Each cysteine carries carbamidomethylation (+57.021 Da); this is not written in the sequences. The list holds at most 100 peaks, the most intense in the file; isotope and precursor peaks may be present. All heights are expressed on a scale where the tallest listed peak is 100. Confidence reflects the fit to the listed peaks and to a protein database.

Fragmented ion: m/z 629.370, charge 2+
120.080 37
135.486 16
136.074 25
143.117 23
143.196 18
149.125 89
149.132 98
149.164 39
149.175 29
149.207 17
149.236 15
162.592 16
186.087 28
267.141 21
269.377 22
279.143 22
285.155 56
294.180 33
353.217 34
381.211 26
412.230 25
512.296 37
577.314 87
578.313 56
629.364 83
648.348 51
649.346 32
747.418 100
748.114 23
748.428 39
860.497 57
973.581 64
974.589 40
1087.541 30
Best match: QGVLLVAPWFK (99%)
Mods: none
Molecular formula: C63H96N14O13
Share of listed intensity explained: 50%
Bonds covered: 7 of 10
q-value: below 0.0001
Protein match: Solute carrier family 23 member 2 (SLC23A2, Q9UGH3)
Species: Homo sapiens
Explained peaks: y6 at 747.418, y4 at 577.314, y8 at 973.581, y7 at 860.497, y4 isotope at 578.313, b3 at 285.155, y5 at 648.348, y8 isotope at 974.589, immonium F at 120.080, y2 at 294.180, y5 isotope at 649.346, b2 at 186.087, b4-NH3 at 381.211, b3-H2O at 267.141

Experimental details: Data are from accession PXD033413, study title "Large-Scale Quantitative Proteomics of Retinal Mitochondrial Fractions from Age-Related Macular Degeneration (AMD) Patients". Species: Homo sapiens. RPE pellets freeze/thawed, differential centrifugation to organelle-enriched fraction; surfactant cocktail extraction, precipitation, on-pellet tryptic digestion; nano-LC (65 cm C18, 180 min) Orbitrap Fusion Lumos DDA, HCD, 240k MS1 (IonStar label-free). Recorded for this sample: material: retinal pigment epithelium, organelle-enriched fraction; clinical group: no AMD (Minnesota Grading System stage 1). Protease: trypsin. MS used: Orbitrap Fusion Lumos.